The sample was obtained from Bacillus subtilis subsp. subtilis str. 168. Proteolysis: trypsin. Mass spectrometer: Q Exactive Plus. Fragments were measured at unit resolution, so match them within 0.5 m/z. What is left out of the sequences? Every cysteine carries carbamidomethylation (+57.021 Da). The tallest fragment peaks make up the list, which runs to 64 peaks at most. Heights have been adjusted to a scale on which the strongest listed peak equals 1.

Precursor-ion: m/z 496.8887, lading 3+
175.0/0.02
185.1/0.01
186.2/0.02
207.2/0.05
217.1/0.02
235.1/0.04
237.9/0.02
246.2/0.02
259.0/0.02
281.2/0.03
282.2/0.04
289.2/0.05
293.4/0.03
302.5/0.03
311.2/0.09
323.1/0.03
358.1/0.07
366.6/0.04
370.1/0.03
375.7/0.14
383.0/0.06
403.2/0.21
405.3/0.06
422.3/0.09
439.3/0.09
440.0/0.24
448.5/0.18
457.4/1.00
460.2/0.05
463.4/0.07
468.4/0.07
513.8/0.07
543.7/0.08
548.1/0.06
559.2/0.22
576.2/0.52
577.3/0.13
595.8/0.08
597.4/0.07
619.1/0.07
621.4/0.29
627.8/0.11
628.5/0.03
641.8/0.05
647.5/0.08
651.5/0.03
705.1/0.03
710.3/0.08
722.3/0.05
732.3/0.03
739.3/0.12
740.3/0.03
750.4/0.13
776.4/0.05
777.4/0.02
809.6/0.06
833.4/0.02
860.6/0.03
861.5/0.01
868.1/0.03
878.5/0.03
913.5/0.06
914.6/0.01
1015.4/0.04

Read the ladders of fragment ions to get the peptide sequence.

Precursor neutral mass is 1487.644 Da (m/z 496.8887, charge state 3+).

y ladder (C-terminus first), start = water + proton (19.018):
y2 289.2: +270.2 = a gap that fits N + R (order open)
y3 403.2: +114.0 = N
y5 621.4: +218.2 = a gap that fits A + F, or A + M(+15.99), or M + S (order open)
y6 750.4: +129.0 = E
y7 913.5: +163.1 = Y
Going from the last y ion to the whole peptide (MH+): 575.2 = a gap, left open

b ions, from the N-terminus, starting at a proton (1.007):
b2 235.1: +234.1 = a gap that fits A + Y, or F + S, or H + P, or M(+15.99) + S (order open)
b4 463.4: +228.3 = a gap that fits D + L/I, or E + V, or M + P, or N + N (order open)
b5 576.2: +112.8 = L/I
b6 739.3: +163.1 = Y
b8 1015.4: +276.1 = a gap that fits E + F, or E + M(+15.99), or L/I + Y (order open)

Between the cleavages of b 1015.4 and y 621.4, by the precursor mass: 147.1 = a gap consistent with F, or M(+15.99)
Between the cleavages of b 1015.4 and y 403.2, by the precursor mass: 71.1 = A

Combined: <234.1><228.3>LYE<147.1>AN<270.2>. These steps give only the mass of each gap. L = Leu or Ile.

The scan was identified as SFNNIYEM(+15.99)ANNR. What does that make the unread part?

- SF: calculated 234.100, observed 234.1
- NN: calculated 228.086, observed 228.3
- M(+15.99): calculated 147.035, observed 147.1
- NR: calculated 270.144, observed 270.2
Calculated mass 1487.646 Da; observed 1487.644 Da.

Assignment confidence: 0.99
Annotation: 207.2 is a2, 235.1 is b2, 289.2 is y2, 311.2 is y5++, 375.7 is y6++, 403.2 is y3, 448.5 is y7-H2O++, 457.4 is y7++, 463.4 is b4, 513.8 is y8++, 543.7 is b9++, 559.2 is b5-NH3, 576.2 is b5, 577.3 is b5 iso1, 621.4 is y5, 627.8 is y10++, 739.3 is b6, 740.3 is b6 iso1, 750.4 is y6, 913.5 is y7, 914.6 is y7 iso1, 1015.4 is b8